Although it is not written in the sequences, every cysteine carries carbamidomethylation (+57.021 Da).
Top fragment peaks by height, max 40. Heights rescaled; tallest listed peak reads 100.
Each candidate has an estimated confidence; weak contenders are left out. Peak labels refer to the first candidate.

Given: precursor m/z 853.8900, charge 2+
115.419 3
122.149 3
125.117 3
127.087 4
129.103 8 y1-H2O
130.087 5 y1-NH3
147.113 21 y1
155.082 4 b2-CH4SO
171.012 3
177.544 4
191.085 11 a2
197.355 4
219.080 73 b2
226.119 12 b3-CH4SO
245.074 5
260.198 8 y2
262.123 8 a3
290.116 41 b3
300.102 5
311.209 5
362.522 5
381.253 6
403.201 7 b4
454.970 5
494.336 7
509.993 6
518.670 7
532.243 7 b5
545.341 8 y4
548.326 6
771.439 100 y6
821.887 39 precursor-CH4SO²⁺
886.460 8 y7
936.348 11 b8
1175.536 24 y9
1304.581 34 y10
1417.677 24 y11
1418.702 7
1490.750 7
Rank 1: M[+15.9949]AALECEDPERELK
Est. probability: 0.99
Modifications: oxidation on M1; Theoretical neutral mass: 1705.7651 Da; Explained intensity: 82%; From protein: Leukocyte receptor cluster member 8 (LENG8, Q96PV6); Protein positions: 495-508; Taxon: Homo sapiens

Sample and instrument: Sample source (organism): Homo sapiens. Sample details: strain: HEK293T; material: cells; method: Q Exactive, data-dependent MS/MS. Protease used: trypsin. Fragment ions were generated by HCD.